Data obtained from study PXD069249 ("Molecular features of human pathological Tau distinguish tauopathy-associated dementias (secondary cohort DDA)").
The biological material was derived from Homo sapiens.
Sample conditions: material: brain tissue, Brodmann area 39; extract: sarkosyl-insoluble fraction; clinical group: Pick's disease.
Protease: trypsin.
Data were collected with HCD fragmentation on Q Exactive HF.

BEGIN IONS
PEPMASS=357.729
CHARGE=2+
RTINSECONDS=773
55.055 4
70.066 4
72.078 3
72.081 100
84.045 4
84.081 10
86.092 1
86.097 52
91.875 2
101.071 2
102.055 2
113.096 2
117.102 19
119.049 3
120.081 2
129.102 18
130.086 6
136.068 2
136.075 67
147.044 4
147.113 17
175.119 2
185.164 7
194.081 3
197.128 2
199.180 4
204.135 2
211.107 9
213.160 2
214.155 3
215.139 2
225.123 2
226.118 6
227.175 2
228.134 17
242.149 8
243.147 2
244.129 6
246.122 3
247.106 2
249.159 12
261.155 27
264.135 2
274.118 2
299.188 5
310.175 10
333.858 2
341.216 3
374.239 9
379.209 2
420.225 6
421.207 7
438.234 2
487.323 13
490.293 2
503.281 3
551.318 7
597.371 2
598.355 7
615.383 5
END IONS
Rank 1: AGVLVQK
ID confidence: 25%
Close rivals: VLVAANK (prob. 5%)
Different peptides fit this precursor.
Peak annotations, taking the likeliest candidate: imm(V) = 72.081; imm(Q-NH3) = 84.045; imm(K-NH3) = 84.081; imm(L/I) = 86.097; a2 = 101.071; y1-H2O = 129.102; y1-NH3 = 130.086; y1 = 147.113; int(VL-CO) = 185.164; int(VL) = 213.160; b3 = 228.134; b4 = 341.216; y3 = 374.239; y4 = 487.323; b6-NH3 = 551.318